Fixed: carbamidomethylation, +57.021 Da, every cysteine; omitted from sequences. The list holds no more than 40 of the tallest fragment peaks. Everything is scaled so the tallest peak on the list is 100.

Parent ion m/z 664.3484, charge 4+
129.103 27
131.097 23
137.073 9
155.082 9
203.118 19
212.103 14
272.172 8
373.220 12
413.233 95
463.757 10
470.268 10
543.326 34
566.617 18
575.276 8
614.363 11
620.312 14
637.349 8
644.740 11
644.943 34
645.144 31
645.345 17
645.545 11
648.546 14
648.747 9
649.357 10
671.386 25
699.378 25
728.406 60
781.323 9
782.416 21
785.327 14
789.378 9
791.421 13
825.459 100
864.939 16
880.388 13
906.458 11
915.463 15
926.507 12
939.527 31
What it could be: {"KKEIQTPNPM(+15.99)LTPSM(+15.99)TPGGAGLTPR": "99%"}
Modifications: oxidation on M10 and oxidation on M15; Formula: C113H192N32O37S2; Mass error: +2.9 ppm; Share of listed intensity explained: 38%; Observed mass: 2653.364 Da; Order not fixed by the main ion series: E3-N8, P9-T12, P13-S14, P17-G18, G21-L22, P24-R25
Ion assignments:
543.326	y(5)+
939.527	b(8)+
129.103	b(2)++
699.378	b(12)++
671.386	y(7)+
782.416	b(14)-H2O++
864.939	b(15)++
915.463	b(16)++
620.312	y(13)-H2O++
212.103	int PN
791.421	b(14)++
373.220	y(3)+
926.507	y(10)+
614.363	y(6)+
906.458	b(16)-H2O++
463.757	y(10)++
470.268	b(8)++
155.082	int PG
272.172	y(2)+

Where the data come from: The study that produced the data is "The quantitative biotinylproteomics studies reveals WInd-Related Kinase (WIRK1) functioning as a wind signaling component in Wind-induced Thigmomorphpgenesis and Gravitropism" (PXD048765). Derived from Arabidopsis thaliana. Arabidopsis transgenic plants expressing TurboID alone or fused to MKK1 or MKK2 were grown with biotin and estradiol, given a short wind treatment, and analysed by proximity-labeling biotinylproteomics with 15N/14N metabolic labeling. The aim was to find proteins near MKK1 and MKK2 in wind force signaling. The sample: material: aerial parts; treatment: wind 4 m/s for 5 min; genotype: MKK2-TurboID transgenic. The spectra were recorded on Orbitrap Fusion Lumos.